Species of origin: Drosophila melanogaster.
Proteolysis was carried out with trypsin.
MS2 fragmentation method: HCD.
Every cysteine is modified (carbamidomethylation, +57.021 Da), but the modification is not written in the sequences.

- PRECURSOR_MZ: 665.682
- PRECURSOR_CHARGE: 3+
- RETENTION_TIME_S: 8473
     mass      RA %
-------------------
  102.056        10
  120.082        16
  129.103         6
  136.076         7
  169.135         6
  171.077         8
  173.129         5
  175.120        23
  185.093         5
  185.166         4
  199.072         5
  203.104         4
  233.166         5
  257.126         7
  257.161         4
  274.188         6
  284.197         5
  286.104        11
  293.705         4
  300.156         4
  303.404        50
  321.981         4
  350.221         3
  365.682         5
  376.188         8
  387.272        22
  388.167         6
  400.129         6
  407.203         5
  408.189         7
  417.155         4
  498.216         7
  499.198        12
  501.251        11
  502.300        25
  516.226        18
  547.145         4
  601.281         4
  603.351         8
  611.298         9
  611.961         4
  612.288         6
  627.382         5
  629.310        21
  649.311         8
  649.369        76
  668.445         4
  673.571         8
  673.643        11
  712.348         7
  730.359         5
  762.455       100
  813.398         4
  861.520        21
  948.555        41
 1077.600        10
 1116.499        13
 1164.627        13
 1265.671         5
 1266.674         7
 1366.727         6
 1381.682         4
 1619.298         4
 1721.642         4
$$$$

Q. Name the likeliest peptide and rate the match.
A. QAGCVITTSESVIFDLVR (99%)

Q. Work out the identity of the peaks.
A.
- y1, 175.120
- y2, 274.188
- y3, 387.272
- y4, 502.300
- y5, 649.369
- y6, 762.455
- y7, 861.520
- y8, 948.555
- y9, 1077.600
- y10, 1164.627
- y11, 1265.671
- y12, 1366.727
- b3, 257.126
- b4, 417.155
- b5, 516.226
- b6, 629.310
- b7, 730.359
- y2-NH3, 257.161
- b4-NH3, 400.129
- b5-H2O, 498.216
- b5-NH3, 499.198
- b6-H2O, 611.298
- b6-NH3, 612.288
- b7-H2O, 712.348
- b8-H2O, 813.398
- b11-H2O, 1116.499
- int(TT-H2O), 185.093
- int(TT), 203.104
- int(IFD), 376.188
- int(AGCV), 388.167
- immonium E, 102.056
- immonium F, 120.082
- y11+i, 1266.674

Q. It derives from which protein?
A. Isochorismatase domain-containing protein 1 (Dmel\CG3663, Q9W127), residues 154 to 171.

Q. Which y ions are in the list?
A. y1, y2, y3, y4, y5, y6, y7, y8, y9, y10, y11 and y12.